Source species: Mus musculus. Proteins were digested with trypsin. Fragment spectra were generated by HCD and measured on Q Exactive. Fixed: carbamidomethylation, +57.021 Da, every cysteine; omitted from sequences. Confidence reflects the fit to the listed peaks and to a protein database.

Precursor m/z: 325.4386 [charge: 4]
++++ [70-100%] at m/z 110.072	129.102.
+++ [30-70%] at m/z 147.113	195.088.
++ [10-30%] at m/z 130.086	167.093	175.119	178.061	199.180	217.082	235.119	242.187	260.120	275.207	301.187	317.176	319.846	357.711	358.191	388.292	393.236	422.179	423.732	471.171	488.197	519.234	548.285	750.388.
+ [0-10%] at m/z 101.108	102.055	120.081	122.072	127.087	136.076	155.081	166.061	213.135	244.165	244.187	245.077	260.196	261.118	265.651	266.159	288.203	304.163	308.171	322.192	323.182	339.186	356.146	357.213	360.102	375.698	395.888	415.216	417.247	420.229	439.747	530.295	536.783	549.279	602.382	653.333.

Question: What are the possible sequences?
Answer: LLGHKPSQHGPK (99%)

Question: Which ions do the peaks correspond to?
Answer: y1 = 147.11, y2 = 244.17, y3 = 301.19, y6 = 653.33, y7 = 750.39, y7(2+) = 375.70, y8(2+) = 439.75, y9(3+) = 339.19, y10(2+) = 536.78, y10(3+) = 358.19, y11(3+) = 395.89, y1-18 = 129.10, y1-17 = 130.09, y5-17 = 549.28, a2 = 199.18, internal LGH = 308.17, internal GHK = 323.18, imm K = 101.11, imm H = 110.07

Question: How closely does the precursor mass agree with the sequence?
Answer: Calculated m/z 325.4387 implies an error of -0.2 ppm.

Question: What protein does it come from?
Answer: Ubiquitin carboxyl-terminal hydrolase 30 (Usp30, Q3UN04), residues 358 to 369.

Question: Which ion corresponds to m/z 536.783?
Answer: m/z: 536.783 | Ion: y10(2+) | Description: the last 10 residues (GHKPSQHGPK), charge 2+